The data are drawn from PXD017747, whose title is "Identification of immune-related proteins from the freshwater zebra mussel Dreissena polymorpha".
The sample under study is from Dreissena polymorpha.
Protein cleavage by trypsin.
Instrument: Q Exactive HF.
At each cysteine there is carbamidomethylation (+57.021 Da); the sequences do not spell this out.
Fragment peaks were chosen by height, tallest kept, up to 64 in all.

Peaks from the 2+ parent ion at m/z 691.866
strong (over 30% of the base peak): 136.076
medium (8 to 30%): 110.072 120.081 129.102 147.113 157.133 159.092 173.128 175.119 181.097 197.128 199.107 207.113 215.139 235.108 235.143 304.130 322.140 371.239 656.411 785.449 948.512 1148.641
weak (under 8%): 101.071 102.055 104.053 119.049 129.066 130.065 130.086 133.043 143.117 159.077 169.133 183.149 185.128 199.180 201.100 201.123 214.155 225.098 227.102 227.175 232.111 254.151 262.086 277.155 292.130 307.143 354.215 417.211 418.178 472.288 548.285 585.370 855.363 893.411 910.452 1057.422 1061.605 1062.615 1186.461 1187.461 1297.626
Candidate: YASLYEALTPVR 0.99
Modified residues: none
Calculated monoisotopic mass: 1381.7242 Da
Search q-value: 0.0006
Observed mass: 1381.717 Da
Assignments:
175.12: y1
371.24: y3
472.29: y4
585.37: y5
656.41: y6
785.45: y7
948.51: y8
1061.61: y9
1148.64: y10
235.11: b2
322.14: b3
354.22: y3-NH3
304.13: b3-H2O
417.21: b4-H2O
207.11: a2
157.13: AL-CO internal
159.08: AS internal
169.13: PV-CO internal
173.13: SL-CO internal
181.10: TP-H2O internal
185.13: AL internal
197.13: PV internal
199.11: TP internal
201.12: SL internal
215.14: LT internal
277.16: LY internal
102.06: imm. E
136.08: imm. Y
1062.62: y9 13C